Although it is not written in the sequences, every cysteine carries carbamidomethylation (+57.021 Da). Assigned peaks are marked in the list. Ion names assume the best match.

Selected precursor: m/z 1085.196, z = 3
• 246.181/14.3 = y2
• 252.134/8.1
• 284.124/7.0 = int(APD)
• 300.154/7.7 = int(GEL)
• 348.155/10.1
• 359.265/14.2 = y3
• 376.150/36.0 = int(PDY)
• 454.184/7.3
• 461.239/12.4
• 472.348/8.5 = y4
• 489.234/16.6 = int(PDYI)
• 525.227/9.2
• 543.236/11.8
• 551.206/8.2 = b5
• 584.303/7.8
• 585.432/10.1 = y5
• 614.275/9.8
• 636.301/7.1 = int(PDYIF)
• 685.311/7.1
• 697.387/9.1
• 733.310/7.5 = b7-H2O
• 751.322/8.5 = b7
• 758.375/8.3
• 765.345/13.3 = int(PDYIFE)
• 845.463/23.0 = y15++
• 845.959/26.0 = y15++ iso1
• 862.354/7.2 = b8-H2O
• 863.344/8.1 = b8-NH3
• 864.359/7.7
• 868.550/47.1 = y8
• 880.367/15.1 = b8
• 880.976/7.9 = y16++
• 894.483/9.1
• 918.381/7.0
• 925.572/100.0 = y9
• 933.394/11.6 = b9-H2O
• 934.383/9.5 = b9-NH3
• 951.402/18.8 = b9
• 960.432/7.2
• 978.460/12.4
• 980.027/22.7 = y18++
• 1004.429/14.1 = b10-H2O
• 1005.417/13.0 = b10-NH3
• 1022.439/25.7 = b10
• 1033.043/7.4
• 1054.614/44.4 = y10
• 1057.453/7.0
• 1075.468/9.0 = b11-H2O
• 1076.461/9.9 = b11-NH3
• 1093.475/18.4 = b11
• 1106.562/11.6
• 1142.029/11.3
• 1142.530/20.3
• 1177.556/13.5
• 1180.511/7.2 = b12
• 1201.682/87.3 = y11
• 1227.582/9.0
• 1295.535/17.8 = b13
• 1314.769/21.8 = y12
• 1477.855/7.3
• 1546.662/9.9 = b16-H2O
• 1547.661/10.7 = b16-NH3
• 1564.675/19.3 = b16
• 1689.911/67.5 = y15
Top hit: SAYNDSLEAAASDPTAPDYIFEGPGELLLVK (confidence 99%)
Modified residues: none
Chemical formula: C146H221N33O51
Matched intensity: 78%
Backbone bonds with an ion: 19 of 30
Observed mass: 3252.566 Da
Order taken from the database: S1-D5, S6-L7, P14-T15, P17-Y19, P24-E26, V30-K31

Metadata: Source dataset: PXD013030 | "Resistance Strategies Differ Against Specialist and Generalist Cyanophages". Sample details: organism: Synechococcus; treatment: cyanophage infection. Protease: trypsin. Instrument: Q Exactive, HCD.